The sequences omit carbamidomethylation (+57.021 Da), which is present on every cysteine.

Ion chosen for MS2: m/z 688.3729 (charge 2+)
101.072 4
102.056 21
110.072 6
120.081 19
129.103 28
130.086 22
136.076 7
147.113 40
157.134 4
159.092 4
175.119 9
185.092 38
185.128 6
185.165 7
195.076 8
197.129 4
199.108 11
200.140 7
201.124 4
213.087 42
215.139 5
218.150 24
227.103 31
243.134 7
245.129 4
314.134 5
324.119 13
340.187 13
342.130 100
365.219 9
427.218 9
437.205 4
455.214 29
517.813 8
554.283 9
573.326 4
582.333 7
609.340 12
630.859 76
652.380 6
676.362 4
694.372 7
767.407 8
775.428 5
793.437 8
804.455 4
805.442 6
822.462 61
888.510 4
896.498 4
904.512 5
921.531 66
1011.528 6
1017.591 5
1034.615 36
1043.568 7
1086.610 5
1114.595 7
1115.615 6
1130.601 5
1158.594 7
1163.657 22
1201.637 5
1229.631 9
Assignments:
* 147.113 = y1+ +K
* 218.150 = y2+ +A
* 365.219 = y3+ +F
* 609.340 = y5+ +PF
* 822.462 = y7+ +GR
* 921.531 = y8+ +V
* 1034.615 = y9+ +L
* 517.813 = y9++
* 1163.657 = y10+ +E
* 582.333 = y10++
* 630.859 = y11++ +P
* 213.087 = b2+ +DP
* 342.130 = b3+ +E
* 455.214 = b4+ +L
* 554.283 = b5+ +V
* 767.407 = b7+ +GR
* 1011.528 = b9+ +PF
* 1158.594 = b10+ +F
* 1229.631 = b11+ +A
* 129.103 = y1-H2O+
* 130.086 = y1-NH3+
* 200.140 = y2-H2O+
* 201.124 = y2-NH3+
* 805.442 = y7-NH3+
* 904.512 = y8-NH3+
* 1017.591 = y9-NH3+
* 573.326 = y10-H2O++
* 195.076 = b2-H2O+
* 324.119 = b3-H2O+
* 437.205 = b4-H2O+
* 185.092 = a2+
* 314.134 = a3+
* 427.218 = a4+
* 1130.601 = a10+
* 1201.637 = a11+
* 199.108 = PE-CO internal
* 215.139 = EL-CO internal
* 227.103 = PE internal
* 243.134 = EL internal
* 245.129 = PF internal
* 340.187 = PEL internal
* 652.380 = PELVGR internal
* 102.056 = imm. E
* 120.081 = imm. F
ID: DPELVGRPFFAK - 99%
Modified residues: none
Theoretical neutral mass: 1374.7296 Da
Cleavages seen: 9 of 11
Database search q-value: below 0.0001
Protein: Radical SAM core domain-containing protein (MXAN_6263, Q1CYY1)
Species: Myxococcus xanthus
Order not shown by the fragments: G6-R7, P8-F9

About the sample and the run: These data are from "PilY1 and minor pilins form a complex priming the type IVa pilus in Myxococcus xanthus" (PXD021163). Sample species: Myxococcus xanthus DK 1622. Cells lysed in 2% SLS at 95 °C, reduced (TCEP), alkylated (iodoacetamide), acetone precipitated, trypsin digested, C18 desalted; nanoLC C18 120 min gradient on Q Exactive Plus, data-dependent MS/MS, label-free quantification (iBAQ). Sample details: strain: DK1622 derivative. The proteins had been digested by trypsin.